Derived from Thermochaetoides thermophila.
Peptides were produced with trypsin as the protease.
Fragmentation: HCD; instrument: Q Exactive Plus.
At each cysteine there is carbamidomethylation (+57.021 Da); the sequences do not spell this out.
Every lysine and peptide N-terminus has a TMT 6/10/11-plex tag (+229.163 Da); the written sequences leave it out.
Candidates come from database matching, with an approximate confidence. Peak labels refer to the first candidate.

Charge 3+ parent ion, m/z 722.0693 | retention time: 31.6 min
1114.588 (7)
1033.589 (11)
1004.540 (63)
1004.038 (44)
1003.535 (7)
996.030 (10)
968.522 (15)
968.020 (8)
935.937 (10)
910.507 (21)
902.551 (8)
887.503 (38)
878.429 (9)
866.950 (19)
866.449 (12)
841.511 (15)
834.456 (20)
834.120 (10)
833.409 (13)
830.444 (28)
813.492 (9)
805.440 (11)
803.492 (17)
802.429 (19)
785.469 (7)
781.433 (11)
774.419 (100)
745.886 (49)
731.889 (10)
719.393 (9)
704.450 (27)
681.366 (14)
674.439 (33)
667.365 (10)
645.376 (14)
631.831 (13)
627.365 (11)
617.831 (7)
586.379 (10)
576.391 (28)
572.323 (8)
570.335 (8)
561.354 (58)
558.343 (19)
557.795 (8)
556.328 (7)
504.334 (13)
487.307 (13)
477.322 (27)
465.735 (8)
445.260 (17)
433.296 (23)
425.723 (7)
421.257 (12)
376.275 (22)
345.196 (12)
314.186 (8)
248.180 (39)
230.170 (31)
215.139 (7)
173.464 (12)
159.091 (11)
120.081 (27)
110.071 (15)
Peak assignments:
* 376.275 = y1+
* 433.296 = y2+
* 504.334 = y3+
* 561.354 = y4+
* 674.439 = y5+
* 902.551 = y7+
* 1033.589 = y8+
* 910.507 = y14++
* 345.196 = b1+
* 425.723 = b4++
* 631.831 = b8++
* 681.366 = b9++
* 745.886 = b10++
* 802.429 = b11++
* 866.449 = b13++
* 487.307 = y3-NH3+
* 785.469 = y6-H2O+
* 833.409 = b4-NH3+
* 465.735 = b5-NH3++
* 1114.588 = b7-NH3+
* 557.795 = b7-NH3++
* 159.091 = immonium W
* 230.170 = tag ion
* 866.950 = b13++ iso1
Peptide: DYWRPLAMVELGAGK - 99%
Modifications: only the fixed ones; Chemical formula: C94[13C]8H160N22[15N]2O25S; Calculated mass: 2163.1916 Da; Precursor error: -2.6 ppm; Share of listed intensity explained: 36%; Backbone bonds with an ion: 10 of 14; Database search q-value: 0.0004; From protein: Large ribosomal subunit protein mL67 (CTHT_0022730, G0S4G5); Location: 122-136; Neutral mass: 2163.186 Da